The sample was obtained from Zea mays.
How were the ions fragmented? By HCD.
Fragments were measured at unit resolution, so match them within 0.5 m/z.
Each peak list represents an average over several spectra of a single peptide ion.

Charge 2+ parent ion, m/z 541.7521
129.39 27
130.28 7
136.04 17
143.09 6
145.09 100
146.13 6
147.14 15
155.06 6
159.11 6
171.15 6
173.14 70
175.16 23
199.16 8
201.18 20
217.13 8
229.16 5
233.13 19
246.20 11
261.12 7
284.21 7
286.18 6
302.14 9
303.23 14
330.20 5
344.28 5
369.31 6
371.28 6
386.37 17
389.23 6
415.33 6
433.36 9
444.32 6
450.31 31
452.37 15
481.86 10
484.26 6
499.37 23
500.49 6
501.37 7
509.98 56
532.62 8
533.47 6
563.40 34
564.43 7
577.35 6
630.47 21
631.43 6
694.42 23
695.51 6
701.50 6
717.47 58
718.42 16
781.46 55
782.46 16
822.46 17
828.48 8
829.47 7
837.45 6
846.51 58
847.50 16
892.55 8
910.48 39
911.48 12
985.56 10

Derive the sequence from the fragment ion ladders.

Precursor m/z 541.7521, charge 2+, neutral mass 1081.490 Da.

The y ions, taken from the C-terminus, build up from water plus a proton (19.018):
y1 175.16: +156.14 = R
y2 303.23: +128.07 = K/Q
y3 450.31: +147.08 = maybe F, or M(+15.99)
y4 563.40: +113.09 = L/I
y5 694.42: +131.02 = M
y6 781.46: +87.04 = S
y7 910.48: +129.02 = E
Spacing between the final y ion and MH+: 172.02 = maybe A + T, or D + G; order not shown

b series read N-terminus first; origin at a proton (1.007):
b2 173.14: +172.13 = maybe A + T, or D + G; order not shown
b3 302.14: +129.00 = E
b4 389.23: +87.09 = S

Combined: (172.13 Da)ESML(147.08 Da)(K/Q)R. These steps give only the mass of each gap. Read L as L or I.

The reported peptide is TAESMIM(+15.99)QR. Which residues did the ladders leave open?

172.13 = TA (calculated 172.085)
147.08 = M(+15.99) (calculated 147.035)
Calculated mass 1081.490 Da; observed 1081.490 Da.

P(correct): 99%
Explained peaks: y(1) at 175.16; y(2) at 303.23; y(3) at 450.31; y(4) at 563.40; y(5) at 694.42; y(6) at 781.46; y(7) at 910.48; b(2) at 173.14; b(3) at 302.14; b(4) at 389.23; y(2)-NH3 at 286.18; y(7)-H2O at 892.55; b(2)-H2O at 155.06; b(3)-H2O at 284.21; b(4)-H2O at 371.28; a(2) at 145.09; y(4) isotope at 564.43; y(5) isotope at 695.51; y(6) isotope at 782.46; y(7) isotope at 911.48